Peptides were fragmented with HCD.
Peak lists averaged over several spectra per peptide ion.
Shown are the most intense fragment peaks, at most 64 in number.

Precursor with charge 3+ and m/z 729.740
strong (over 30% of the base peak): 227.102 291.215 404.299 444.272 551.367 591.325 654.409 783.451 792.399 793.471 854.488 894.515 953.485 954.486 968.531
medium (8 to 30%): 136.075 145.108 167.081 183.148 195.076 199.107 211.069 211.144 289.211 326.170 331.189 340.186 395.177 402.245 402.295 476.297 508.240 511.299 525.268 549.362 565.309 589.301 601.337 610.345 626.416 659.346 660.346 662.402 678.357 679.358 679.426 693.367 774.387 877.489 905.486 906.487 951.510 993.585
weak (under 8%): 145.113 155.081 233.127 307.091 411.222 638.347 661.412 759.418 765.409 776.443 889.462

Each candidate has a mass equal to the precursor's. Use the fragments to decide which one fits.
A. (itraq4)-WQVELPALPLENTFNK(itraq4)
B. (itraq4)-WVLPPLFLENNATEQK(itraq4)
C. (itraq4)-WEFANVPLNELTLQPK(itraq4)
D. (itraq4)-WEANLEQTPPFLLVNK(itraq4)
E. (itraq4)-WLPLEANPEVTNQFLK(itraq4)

E = (itraq4)-WLPLEANPEVTNQFLK(itraq4). Series b and y, matched ions: 4 for A, 3 for B, 4 for C, 2 for D and 14 for E.

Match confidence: 0.99
Peaks accounted for:
tag ion: 145.108
internal-LP-CO: 183.148
internal-PE-CO: 199.107
internal-LP: 211.144
internal-PE: 227.102
y1: 291.215
internal-PEV: 326.170
b1: 331.189
internal-PLE: 340.186
y2: 404.299
internal-PLEA: 411.222
b2: 444.272
internal-PLEAN: 525.268
y3: 551.367
y9-H2O^2: 601.337
y9^2: 610.345
a4: 626.416
b4: 654.409
y4-H2O: 661.412
y4-NH3: 662.402
y4: 679.426
y5-NH3: 776.443
b5: 783.451
y5: 793.471
b6: 854.488
y6-NH3: 877.489
y6: 894.515
b7-NH3: 951.510
b7: 968.531
y7: 993.585